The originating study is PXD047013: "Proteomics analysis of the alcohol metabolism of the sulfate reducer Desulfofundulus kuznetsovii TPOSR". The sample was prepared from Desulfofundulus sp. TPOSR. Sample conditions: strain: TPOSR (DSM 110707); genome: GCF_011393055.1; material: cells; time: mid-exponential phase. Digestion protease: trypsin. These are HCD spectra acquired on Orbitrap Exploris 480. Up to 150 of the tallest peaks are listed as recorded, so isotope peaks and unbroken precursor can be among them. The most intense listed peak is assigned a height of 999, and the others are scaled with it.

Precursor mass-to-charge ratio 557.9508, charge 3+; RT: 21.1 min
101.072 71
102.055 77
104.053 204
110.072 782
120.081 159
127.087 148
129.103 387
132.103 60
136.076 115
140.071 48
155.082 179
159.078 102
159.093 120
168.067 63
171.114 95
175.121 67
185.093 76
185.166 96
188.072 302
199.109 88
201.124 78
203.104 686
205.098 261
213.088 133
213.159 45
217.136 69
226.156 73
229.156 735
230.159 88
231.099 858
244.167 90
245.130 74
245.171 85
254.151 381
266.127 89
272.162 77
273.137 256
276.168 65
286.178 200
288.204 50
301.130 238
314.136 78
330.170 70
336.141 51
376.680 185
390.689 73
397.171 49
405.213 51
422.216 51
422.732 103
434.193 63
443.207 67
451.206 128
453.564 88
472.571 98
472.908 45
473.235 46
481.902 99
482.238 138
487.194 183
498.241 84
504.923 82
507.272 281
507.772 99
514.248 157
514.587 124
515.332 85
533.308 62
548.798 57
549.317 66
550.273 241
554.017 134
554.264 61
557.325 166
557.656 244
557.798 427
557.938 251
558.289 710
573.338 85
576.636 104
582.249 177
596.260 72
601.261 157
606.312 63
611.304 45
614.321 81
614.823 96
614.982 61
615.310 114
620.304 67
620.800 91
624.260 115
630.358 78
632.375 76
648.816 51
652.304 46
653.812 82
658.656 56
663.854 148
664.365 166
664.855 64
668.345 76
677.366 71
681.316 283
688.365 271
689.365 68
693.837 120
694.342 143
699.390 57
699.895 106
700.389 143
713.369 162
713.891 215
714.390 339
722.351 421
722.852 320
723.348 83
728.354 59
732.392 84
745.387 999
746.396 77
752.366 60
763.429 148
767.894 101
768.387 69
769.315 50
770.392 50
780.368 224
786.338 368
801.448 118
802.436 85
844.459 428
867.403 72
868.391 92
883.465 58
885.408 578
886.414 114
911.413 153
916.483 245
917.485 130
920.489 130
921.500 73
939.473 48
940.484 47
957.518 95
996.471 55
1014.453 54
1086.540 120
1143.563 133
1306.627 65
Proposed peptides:
  HYGEHKDKPFFGPL (prob. 0.99)
Modified residues: none | Elemental formula: C80H110N20O20 | Error: +6.0 ppm | Matched intensity: 22% | Backbone bonds with an ion: 11 of 13 | Protein match: Nucleoside diphosphate kinase (ndk, A0A1M6DXY8) | Cleavage: one end was not made by the enzyme | Stretches of unproven order: G3-E4, P9-F10
Peaks accounted for:
| m/z | ion |
|---|---|
| 102.055 | immonium E |
| 110.072 | immonium H |
| 120.081 | immonium F |
| 132.103 | y1 |
| 136.076 | immonium Y |
| 229.156 | y2 |
| 230.159 | y2 M+1 |
| 273.137 | a2 |
| 286.178 | y3 |
| 301.130 | b2 |
| 376.680 | b6++ |
| 434.193 | b7++ |
| 487.194 | b4 |
| 498.241 | b8++ |
| 596.260 | a5 |
| 611.304 | b10-H2O++ |
| 620.304 | b10++ |
| 624.260 | b5 |
| 677.366 | y6 |
| 693.837 | b11++ |
| 694.342 | b11++ M+1 |
| 722.351 | b12++ |
| 722.852 | b12++ M+1 |
| 723.348 | b12++ M+2 |
| 767.894 | y13++ |
| 920.489 | y8 |
| 921.500 | y8 M+1 |